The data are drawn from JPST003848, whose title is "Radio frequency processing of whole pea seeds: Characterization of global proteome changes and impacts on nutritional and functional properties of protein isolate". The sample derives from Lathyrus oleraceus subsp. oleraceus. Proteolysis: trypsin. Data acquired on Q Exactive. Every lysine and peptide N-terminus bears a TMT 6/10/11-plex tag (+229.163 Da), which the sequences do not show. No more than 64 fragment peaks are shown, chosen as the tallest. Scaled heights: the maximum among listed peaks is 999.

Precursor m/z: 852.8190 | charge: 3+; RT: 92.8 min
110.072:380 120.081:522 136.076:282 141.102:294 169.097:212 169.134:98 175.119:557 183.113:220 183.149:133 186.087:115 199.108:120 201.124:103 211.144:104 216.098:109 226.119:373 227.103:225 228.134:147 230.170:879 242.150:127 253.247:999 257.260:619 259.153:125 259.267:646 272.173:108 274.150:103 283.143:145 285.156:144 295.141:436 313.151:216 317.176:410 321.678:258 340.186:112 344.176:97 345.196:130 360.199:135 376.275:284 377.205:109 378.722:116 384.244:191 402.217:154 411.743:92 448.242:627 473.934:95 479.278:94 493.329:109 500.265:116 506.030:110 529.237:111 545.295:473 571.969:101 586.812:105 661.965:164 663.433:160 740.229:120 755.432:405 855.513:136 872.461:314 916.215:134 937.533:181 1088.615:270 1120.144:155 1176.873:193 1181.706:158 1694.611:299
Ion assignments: 175.119 y1 +R | 1088.615 y9 | 377.205 b1 +M(ox) | 448.242 b2 +A | 545.295 b3 +P | 755.432 b5 +PL | 1181.706 b9 | 384.244 b2-CH4SO | 937.533 b7-H2O | 340.186 internal PEI | 136.076 imm Y | 230.170 cleaved tag
Proposed peptide: M(ox)APPLVTLLSAEPEIQYVALR (90%)
Chemical formula: C114[13C]4H195N26[15N]O33S | Calculated mass: 2555.4236 Da | Precursor error: +4.5 ppm | Intensity explained: 28% | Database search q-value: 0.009 | Measured neutral mass: 2555.435 Da